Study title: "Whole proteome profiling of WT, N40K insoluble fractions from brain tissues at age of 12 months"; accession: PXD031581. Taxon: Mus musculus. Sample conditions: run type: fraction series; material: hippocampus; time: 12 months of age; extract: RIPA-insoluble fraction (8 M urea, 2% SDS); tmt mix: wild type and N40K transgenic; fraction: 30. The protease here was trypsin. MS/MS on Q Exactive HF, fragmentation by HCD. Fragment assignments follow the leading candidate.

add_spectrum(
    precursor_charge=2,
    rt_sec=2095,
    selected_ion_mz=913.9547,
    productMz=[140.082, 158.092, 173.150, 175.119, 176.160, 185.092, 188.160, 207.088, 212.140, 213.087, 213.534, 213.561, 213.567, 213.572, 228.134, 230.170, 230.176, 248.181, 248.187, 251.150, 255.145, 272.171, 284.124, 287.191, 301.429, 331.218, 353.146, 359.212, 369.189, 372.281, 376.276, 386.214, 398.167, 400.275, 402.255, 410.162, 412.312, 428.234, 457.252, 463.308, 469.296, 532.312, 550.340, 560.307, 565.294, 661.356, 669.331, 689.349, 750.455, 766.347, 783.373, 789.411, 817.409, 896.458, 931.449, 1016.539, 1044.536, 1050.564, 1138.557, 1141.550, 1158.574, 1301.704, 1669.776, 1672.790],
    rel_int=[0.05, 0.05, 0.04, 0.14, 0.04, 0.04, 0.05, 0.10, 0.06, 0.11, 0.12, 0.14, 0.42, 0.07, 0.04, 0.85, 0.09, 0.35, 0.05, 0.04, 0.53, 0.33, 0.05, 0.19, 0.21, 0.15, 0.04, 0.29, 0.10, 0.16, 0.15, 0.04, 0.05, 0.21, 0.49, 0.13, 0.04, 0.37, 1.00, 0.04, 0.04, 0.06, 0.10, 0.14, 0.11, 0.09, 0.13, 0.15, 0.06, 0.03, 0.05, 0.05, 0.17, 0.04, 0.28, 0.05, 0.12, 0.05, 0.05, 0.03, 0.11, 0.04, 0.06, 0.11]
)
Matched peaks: 175.12 y1 +R, 272.17 y2 +P, 386.21 y3 +N, 457.25 y4 +A, 669.33 y6 +PD, 783.37 y7 +N, 896.46 y8 +L, 1138.56 y10 +QN, 287.19 b1 +(tmt)-G, 400.28 b2 +L, 560.31 b3 +C(cam), 689.35 b4 +E, 817.41 b5 +Q, 931.45 b6 +N, 1044.54 b7 +L, 1158.57 b8 +N, 158.09 y1-NH3, 255.15 y2-NH3, 369.19 y3-NH3, 766.35 y7-NH3, 1141.55 b8-NH3, 372.28 a2, 532.31 a3, 661.36 a4, 789.41 a5, 1016.54 a7, 185.09 PD-CO internal, 213.09 PD internal, 228.13 NL internal, 284.12 PDA internal, 398.17 NPDA internal, 230.17 cleaved tag
Assignment: (tmt)-GLC(cam)EQNLNPDANPR
Match probability: 99%
Mods: a TMT 6/10/11-plex tag on the N-terminus and carbamidomethylation on C3; Theoretical neutral mass: 1825.8944 Da; Matched intensity: 57%; Protein's organism: Mus musculus; Residues whose order the peaks leave open: P9-D10